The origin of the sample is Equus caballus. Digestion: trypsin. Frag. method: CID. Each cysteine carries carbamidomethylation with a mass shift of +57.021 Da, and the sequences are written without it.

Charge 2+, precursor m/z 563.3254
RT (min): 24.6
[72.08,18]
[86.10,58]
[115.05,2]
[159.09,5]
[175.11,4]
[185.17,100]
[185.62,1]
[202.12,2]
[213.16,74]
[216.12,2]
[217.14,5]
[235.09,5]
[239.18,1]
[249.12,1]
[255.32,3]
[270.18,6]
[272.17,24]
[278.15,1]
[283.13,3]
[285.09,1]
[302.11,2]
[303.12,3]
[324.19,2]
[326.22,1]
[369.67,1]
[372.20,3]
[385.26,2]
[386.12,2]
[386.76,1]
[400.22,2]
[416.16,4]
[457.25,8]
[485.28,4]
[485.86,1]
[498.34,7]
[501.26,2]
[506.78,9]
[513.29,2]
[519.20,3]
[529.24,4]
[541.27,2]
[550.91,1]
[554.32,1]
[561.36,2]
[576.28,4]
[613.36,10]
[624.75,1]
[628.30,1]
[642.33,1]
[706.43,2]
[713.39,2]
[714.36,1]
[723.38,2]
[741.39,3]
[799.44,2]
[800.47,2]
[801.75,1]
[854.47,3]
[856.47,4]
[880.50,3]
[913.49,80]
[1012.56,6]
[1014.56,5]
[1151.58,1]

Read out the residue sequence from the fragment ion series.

Precursor (2+) at m/z 563.3254: neutral mass 1124.636 Da.

From a start of water plus a proton (19.018), the y ions read from the C-terminal end:
y2 272.17: +253.15 = a gap (could be P + R, in either order)
y3 385.26: +113.09 = L/I
y4 498.34: +113.08 = L/I
y5 613.36: +115.02 = D
y6 799.44: +186.08 = W
y7 856.47: +57.03 = G
y8 913.49: +57.02 = G
y9 1012.56: +99.07 = V
Final y -> MH+: 113.08 = L/I

The b series goes from the N-terminus, and its starting value is a proton (1.007):
b2 213.16: +212.15 = a gap (could be L/I + V, in either order)
b3 270.18: +57.02 = G
b5 513.29: +243.11 = a gap (could be D + K, or G + W, in either order)
b6 628.30: +115.01 = D
b7 741.39: +113.09 = L/I
b8 854.47: +113.08 = L/I
Difference between MH+ less water and the last b ion: 253.16 = a gap (could be P + R, in either order)

Reading, N- to C-terminus: LVGGWDLL[253.15 Da] (unresolved stretches are given as masses). L stands for leucine or isoleucine, which have the same mass.

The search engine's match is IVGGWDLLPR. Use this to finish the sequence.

The gap of 253.15 is PR, calculated 253.154.
Total: 1124.634 Da calculated, 1124.636 Da from the precursor.

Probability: 99%
Peaks accounted for: 185.17 (a2), 913.49 (y8), 213.16 (b2), 86.10 (imm(L/I)), 272.17 (y2), 72.08 (imm(V)), 613.36 (y5), 506.78 (y9^2+), 457.25 (y8^2+), 498.34 (y4), 1012.56 (y9), 270.18 (b3), 159.09 (imm(W)), 856.47 (y7), 416.16 (int GGWD), 741.39 (b7), 854.47 (b8), 513.29 (b5), 385.26 (y3), 799.44 (y6), 713.39 (a7), 400.22 (y6^2+), 723.38 (b7-H2O), 115.05 (int GG), 302.11 (int WD), 628.30 (b6), 554.32 (precursor-H2O^2+)